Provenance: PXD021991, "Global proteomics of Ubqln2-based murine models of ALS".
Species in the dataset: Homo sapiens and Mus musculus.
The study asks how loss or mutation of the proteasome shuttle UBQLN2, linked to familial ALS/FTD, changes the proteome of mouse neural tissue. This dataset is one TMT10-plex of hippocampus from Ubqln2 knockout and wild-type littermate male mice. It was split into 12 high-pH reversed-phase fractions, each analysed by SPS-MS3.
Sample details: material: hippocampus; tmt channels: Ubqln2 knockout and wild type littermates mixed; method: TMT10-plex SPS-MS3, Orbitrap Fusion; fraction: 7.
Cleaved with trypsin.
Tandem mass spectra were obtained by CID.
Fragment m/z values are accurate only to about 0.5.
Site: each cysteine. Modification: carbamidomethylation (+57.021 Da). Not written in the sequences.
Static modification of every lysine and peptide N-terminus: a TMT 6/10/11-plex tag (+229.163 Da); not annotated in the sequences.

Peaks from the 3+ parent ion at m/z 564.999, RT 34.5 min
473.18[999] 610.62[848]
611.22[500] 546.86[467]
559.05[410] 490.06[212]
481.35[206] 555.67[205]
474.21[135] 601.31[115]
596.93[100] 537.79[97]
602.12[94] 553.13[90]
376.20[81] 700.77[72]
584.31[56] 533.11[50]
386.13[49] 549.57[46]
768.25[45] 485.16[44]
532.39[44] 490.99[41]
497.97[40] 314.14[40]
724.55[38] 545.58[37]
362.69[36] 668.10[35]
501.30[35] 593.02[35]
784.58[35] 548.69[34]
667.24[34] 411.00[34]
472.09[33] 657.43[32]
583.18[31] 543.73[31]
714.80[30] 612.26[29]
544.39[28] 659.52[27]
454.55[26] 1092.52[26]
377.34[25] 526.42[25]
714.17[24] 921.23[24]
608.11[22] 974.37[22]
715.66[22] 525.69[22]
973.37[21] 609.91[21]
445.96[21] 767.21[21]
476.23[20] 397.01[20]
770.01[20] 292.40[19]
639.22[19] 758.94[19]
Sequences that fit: {"QAHTGPSALQPK": "99%"}
Modifications: only the fixed ones
Molecular formula: C69[13C]8H127N19[15N]2O21
Calculated mass: 1691.9724 Da
Share of listed intensity explained: 64%
Cleavages seen: 5 of 11
From protein: Protein bassoon (Bsn, O88737)
Position in protein: 3736-3747
Species: Mus musculus
Stretches of unproven order: Q1-T4, G5-A8
Fragment assignments: 473.18 -> y2; 610.62 -> b10++; 546.86 -> b9++; 559.05 -> parent-H2O+++; 490.06 -> b8++; 481.35 -> b8-H2O++; 555.67 -> y9-H2O++ or y9-NH3++; 474.21 -> y2 M+1; 601.31 -> y3; 537.79 -> b9-H2O++; 376.20 -> y1; 584.31 -> y3-NH3; 667.24 -> b4; 1092.52 -> b9; 377.34 -> y1 M+1